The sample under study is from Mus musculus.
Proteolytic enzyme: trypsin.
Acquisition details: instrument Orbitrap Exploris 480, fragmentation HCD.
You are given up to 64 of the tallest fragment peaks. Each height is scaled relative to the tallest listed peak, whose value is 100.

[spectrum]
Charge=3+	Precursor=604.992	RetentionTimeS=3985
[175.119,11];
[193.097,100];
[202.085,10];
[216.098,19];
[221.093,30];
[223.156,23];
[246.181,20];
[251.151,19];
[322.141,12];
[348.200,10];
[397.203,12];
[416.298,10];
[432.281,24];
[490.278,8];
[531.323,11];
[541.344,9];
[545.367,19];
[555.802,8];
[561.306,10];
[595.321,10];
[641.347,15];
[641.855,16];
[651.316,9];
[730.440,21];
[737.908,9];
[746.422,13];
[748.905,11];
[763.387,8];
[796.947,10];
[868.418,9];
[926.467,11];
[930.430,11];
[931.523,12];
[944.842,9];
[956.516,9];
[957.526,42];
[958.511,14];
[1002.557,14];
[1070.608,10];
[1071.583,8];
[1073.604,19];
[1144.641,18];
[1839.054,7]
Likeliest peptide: GYTPLHAAASNGQISVVK
Probability correct: 99%
Competing matches: -
Bonds covered: 11 of 17
Protein's organism: Mus musculus
Observed mass: 1811.954 Da
Stretches of unproven order: G1-Y2, P4-L5, S10-N11, G12-Q13, S15-V16, V17-K18
Annotated peaks: 193.097 -> a2, 221.093 -> b2, 432.281 -> y4, 223.156 -> int(LH-CO), 730.440 -> y7, 246.181 -> y2, 251.151 -> int(LH), 1073.604 -> y11, 545.367 -> y5, 1144.641 -> y12, 641.347 -> y13++, 1002.557 -> y10, 746.422 -> y15++, 931.523 -> y9, 322.141 -> b3, 397.203 -> b8-H2O++, 202.085 -> int(SN), 796.947 -> y16++, 651.316 -> b6-H2O, 737.908 -> y15-NH3++, 490.278 -> int(PLHAA)